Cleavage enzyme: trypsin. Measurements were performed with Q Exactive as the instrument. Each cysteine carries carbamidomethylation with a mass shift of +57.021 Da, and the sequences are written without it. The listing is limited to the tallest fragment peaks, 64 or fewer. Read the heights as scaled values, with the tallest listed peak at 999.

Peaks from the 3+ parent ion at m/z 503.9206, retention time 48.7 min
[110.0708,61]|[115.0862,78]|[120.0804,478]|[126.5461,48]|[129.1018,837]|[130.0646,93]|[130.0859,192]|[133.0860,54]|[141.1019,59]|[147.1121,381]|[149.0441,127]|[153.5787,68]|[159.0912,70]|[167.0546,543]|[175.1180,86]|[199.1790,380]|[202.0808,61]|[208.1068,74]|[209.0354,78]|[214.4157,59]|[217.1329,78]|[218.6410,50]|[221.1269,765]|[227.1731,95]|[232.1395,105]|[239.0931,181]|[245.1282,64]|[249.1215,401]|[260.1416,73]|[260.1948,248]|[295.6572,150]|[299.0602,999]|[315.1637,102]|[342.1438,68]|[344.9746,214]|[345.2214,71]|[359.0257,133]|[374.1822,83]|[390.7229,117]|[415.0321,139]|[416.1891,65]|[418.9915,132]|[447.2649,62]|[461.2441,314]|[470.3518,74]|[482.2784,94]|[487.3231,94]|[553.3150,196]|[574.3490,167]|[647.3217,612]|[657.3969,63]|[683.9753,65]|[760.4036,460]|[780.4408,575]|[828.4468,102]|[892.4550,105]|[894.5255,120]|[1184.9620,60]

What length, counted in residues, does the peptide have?
13 amino acid residues.

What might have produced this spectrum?
1) MKNPFGNM(ox)SNILK: 99%

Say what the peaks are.
129.1018 (y1-H2O), 120.0804 (F immonium), 147.1121 (y1), 260.1948 (y2), 130.0859 (y1-NH3), 574.3490 (y5), 892.4550 (y8), 487.3231 (y4), 374.1822 (b3), 260.1416 (b2)